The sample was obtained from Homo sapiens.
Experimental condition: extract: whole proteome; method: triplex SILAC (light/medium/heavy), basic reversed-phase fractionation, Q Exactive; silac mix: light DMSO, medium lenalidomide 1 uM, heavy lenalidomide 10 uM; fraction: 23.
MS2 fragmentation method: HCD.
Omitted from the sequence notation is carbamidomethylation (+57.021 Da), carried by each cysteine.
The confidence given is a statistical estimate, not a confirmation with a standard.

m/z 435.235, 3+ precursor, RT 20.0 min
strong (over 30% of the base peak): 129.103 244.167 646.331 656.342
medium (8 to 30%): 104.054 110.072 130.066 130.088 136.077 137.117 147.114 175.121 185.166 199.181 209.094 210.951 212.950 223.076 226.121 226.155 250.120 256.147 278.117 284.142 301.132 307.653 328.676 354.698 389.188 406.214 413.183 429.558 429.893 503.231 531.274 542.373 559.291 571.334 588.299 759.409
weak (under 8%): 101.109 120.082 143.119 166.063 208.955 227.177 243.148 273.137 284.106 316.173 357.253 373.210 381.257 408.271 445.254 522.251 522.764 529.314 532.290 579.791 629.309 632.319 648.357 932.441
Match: KNYNKPWEPK [99%]
Modified residues: none | Monoisotopic mass: 1302.6721 Da | Backbone bonds with an ion: 8 of 9 | Order not shown by the fragments: N4-K5
Peak labels:
| m/z | ion |
|---|---|
| 147.114 | y1 |
| 244.167 | y2 |
| 373.210 | y3 |
| 559.291 | y4 |
| 656.342 | y5 |
| 328.676 | y5^2 |
| 531.274 | y8^2 |
| 588.299 | y9^2 |
| 243.148 | b2 |
| 406.214 | b3 |
| 648.357 | b5 |
| 129.103 | y1-18 |
| 130.088 | y1-17 |
| 226.155 | y2-18 |
| 522.764 | y8-17^2 |
| 579.791 | y9-17^2 |
| 226.121 | b2-17 |
| 389.188 | b3-17 |
| 503.231 | b4-17 |
| 522.251 | b8-17^2 |
| 101.109 | a1 |
| 429.558 | parent-17^3 |
| 413.183 | int(PWE) |
| 136.077 | imm Y |
| 429.893 | parent-17^3 iso1 |